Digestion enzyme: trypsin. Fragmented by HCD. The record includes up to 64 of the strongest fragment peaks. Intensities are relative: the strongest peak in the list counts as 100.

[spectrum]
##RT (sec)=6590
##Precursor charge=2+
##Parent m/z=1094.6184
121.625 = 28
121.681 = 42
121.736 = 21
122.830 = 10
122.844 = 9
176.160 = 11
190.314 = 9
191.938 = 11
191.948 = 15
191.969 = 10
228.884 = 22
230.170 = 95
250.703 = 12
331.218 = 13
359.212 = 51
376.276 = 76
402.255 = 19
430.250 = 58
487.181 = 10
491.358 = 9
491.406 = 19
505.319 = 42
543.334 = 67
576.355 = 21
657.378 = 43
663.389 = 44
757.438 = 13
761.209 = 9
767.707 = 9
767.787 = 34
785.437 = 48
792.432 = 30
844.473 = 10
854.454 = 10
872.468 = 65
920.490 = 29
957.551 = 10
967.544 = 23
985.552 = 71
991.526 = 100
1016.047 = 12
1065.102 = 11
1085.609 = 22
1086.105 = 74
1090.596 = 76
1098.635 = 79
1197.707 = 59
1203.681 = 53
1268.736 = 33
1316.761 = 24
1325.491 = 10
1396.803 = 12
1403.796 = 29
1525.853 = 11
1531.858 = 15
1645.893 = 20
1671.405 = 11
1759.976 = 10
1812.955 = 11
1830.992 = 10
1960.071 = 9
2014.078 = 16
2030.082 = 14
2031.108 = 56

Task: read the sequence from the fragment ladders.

Precursor m/z 1094.6184 at 2+ works out to 2187.222 Da neutral mass.

y ions in order from the C-terminus, measured from water plus a proton (19.018):
y1 376.276: +357.258 = K(+229.16)
y2 505.319: +129.043 = E
y3 576.355: +71.036 = A
y4 663.389: +87.034 = S
y5 792.432: +129.043 = E
y6 920.490: +128.058 = Q
y7 991.526: +71.036 = A
y8 1090.596: +99.070 = V
y9 1203.681: +113.085 = L/I
y10 1316.761: +113.080 = L/I
y11 1403.796: +87.035 = S
y12 1531.858: +128.062 = Q
y13 1645.893: +114.035 = N
From the final y ion to the full peptide (MH+): 542.34 = unidentified residues

The b ladder begins at 1.007 (a proton) and is read from the N-terminus:
b1 359.212: +358.205 = E with the terminal +229.16
b2 430.250: +71.038 = A
b3 543.334: +113.084 = L/I
b4 657.378: +114.044 = N
b5 785.437: +128.059 = Q
b6 872.468: +87.031 = S
b7 985.552: +113.084 = L/I
b8 1098.635: +113.083 = L/I
b9 1197.707: +99.072 = V
b10 1268.736: +71.029 = A
b11 1396.803: +128.067 = Q
b12 1525.853: +129.050 = E
b? 1812.955: +287.102 = unidentified residues
Taking water and the last b ion from MH+ leaves 357.26 = K(+229.16)

With a calculated mass of 2187.215 Da, (tmt)-EALNQSIIVAQESAEK(tmt) is the matched peptide. The steps do not tell L from I, so the letters chosen there are not shown by the ladders.

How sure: very strong, 99%
Peak labels:
- 991.53: y7
- 230.17: whole tag
- 1098.64: b8
- 1090.60: y8
- 376.28: y1
- 1086.11: prec-NH3²⁺
- 985.55: b7
- 543.33: b3
- 872.47: b6
- 1197.71: b9
- 430.25: b2
- 1203.68: y9
- 359.21: b1
- 785.44: b5
- 663.39: y4
- 657.38: b4
- 505.32: y2
- 1268.74: b10
- 792.43: y5
- 1403.80: y11
- 920.49: y6
- 1316.76: y10
- 967.54: b7-H2O
- 1085.61: prec-H2O²⁺
- 576.36: y3
- 1645.89: y13
- 402.26: a2
- 1531.86: y12
- 331.22: a1
- 757.44: a5
- 1396.80: b11
- 1812.96: b15
- 1525.85: b12
- 854.45: b6-H2O
- 844.47: a6